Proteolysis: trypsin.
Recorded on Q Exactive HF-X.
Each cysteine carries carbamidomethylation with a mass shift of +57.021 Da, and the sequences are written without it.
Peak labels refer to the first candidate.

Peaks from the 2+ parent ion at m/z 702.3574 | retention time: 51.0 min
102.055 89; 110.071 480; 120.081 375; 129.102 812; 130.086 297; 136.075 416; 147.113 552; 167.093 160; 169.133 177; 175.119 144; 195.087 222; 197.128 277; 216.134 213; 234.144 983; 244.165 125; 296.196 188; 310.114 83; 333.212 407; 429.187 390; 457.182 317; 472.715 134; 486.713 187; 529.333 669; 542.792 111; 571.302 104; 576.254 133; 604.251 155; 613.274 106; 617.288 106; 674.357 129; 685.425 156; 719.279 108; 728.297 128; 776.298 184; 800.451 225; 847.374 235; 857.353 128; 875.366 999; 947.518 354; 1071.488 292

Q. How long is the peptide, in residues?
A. 13 residues.

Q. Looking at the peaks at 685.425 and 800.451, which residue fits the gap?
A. Gap: 115.026 | Match: aspartate (D) | Residue mass: 115.027

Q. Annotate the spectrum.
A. y1 +K (147.113); y2 +S (234.144); y3 +V (333.212); y5 +PV (529.333); y7 +GV (685.425); y8 +D (800.451); y9 +F (947.518); y10++ +H (542.792); y11++ +G (571.302); b4 (457.182); b5 +F (604.251); b6 +D (719.279); b7 +G (776.298); b8 +V (875.366); b9++ +P (486.713); b10 +V (1071.488); y1-H2O (129.102); y1-NH3 (130.086); y2-H2O (216.134); b8-H2O (857.353); a4 (429.187); a5 (576.254); a8 (847.374); GH-CO internal (167.093); VP-CO internal (169.133); GH internal (195.087); VP internal (197.128); VPV internal (296.196); DGH internal (310.114); H immonium (110.071); F immonium (120.081)

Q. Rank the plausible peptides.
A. {"FDGHFDGVPVVSK": 0.90}

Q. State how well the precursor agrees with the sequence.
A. Referenced to the computed m/z of 702.3513, the error is +8.6 ppm.